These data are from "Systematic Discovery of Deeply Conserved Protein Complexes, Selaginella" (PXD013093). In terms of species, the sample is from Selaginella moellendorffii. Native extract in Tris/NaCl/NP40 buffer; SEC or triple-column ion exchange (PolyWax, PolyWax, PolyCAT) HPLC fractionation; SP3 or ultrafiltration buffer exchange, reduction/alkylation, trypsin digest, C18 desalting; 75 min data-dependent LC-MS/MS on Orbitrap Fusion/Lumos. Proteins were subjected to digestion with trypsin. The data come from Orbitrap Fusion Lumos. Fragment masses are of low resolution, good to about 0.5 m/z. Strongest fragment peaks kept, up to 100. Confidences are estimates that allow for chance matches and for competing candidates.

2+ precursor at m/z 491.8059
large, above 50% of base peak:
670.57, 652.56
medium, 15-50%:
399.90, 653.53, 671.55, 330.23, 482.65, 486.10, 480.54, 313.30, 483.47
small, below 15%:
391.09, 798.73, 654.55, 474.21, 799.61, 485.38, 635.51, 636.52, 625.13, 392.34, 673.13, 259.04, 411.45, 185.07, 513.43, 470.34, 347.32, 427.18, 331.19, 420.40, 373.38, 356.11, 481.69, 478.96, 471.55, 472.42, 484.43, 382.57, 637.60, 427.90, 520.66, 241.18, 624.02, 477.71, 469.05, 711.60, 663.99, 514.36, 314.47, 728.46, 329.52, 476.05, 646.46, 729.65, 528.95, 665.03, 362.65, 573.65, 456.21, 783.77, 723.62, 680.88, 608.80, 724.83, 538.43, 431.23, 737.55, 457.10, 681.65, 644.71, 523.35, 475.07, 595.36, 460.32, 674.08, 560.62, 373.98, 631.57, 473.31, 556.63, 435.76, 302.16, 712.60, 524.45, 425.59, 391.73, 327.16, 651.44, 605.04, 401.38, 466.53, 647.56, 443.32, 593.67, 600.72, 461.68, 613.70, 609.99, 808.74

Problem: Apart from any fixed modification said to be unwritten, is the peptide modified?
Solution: No reportable modification.

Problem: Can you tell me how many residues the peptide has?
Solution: Residue count: 9.

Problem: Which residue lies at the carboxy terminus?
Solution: R, that is, arginine.

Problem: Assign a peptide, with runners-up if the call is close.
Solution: ALQPLLTAR (99%)

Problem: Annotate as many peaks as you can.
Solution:
313.30	b3
330.23	y3-NH3
347.32	y3
391.09	y7-H2O++
392.34	b4-H2O
399.90	y7++
670.57	y6
671.55	y6 13C
737.55	b7
798.73	y7
799.61	y7 13C

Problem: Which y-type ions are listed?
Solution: y3, y6 and y7.